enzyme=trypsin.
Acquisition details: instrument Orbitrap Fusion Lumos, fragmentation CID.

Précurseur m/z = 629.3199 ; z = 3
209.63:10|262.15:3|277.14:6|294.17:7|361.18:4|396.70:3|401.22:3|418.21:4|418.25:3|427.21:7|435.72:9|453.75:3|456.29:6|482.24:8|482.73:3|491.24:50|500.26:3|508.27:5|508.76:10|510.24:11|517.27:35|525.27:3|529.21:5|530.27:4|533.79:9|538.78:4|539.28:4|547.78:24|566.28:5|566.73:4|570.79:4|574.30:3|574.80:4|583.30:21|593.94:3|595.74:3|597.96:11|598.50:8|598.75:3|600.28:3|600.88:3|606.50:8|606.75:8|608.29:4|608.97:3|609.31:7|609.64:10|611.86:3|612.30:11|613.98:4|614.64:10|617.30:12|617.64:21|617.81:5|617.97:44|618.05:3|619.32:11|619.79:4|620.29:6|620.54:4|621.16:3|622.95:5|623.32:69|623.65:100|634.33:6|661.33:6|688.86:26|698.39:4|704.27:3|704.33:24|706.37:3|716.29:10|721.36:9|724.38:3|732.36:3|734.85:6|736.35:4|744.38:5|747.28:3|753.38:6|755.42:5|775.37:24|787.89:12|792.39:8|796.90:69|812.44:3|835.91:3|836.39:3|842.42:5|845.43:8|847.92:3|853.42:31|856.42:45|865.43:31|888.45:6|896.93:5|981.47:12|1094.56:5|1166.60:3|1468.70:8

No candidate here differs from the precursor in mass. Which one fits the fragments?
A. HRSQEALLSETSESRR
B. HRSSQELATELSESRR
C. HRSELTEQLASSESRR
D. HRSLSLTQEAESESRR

C (HRSELTEQLASSESRR).

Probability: 99%
Ion assignments: 418.25: y3, 209.63: y3++, 634.33: y5, 721.36: y6, 361.18: y6++, 792.39: y7, 396.70: y7++, 517.27: y9++, 688.86: y12++, 753.38: y13++, 796.90: y14++, 294.17: b2, 510.24: b4, 724.38: b6, 853.42: b7, 427.21: b7++, 981.47: b8, 491.24: b8++, 1094.56: b9, 547.78: b9++, 583.30: b10++, 1468.70: b13, 734.85: b13++, 856.42: b15++, 401.22: y3-NH3, 530.27: y4-NH3, 617.30: y5-NH3, 704.33: y6-NH3, 775.37: y7-NH3, 888.45: y8-NH3, 508.27: y9-H2O++, 508.76: y9-NH3++, 744.38: y13-H2O++, 787.89: y14-H2O++, 277.14: b2-NH3, 706.37: b6-H2O, 836.39: b7-NH3, 418.21: b7-H2O++, 482.24: b8-H2O++, 482.73: b8-NH3++, 538.78: b9-H2O++, 574.30: b10-H2O++, 617.81: b11-H2O++, 661.33: b12-H2O++, 847.92: b15-NH3++, 623.65: p-NH3+++, 539.28: b9-H2O++ 13C